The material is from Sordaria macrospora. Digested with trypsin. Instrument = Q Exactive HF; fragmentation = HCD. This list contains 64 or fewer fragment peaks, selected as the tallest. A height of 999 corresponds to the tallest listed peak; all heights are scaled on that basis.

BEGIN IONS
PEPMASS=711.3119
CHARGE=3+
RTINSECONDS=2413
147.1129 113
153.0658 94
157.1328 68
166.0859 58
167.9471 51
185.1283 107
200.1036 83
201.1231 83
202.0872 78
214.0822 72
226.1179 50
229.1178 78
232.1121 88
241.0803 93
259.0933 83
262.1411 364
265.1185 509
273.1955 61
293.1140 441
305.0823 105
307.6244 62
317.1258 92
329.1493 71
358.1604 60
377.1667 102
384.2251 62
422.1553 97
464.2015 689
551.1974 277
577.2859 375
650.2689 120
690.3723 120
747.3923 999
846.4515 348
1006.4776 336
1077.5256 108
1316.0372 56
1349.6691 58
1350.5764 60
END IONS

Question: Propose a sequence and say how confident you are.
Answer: YEEEVSGC[Carbamidomethyl]TAC[Carbamidomethyl]VGLISDDK
Chance of being right: 0.99

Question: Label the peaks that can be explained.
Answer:
- y1, 147.11
- y2, 262.14
- y3, 377.17
- y4, 464.20
- y5, 577.29
- y6, 690.37
- y7, 747.39
- y8, 846.45
- y9, 1006.48
- y10, 1077.53
- b2, 293.11
- b3, 422.16
- b4, 551.20
- b5, 650.27
- a2, 265.12
- internal-IS, 201.12
- internal-EV, 229.12
- internal-EE-H2O, 241.08
- internal-EE, 259.09
- internal-C[Carbamidomethyl]VG, 317.13
- internal-EEV, 358.16

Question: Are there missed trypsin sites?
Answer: No site was missed.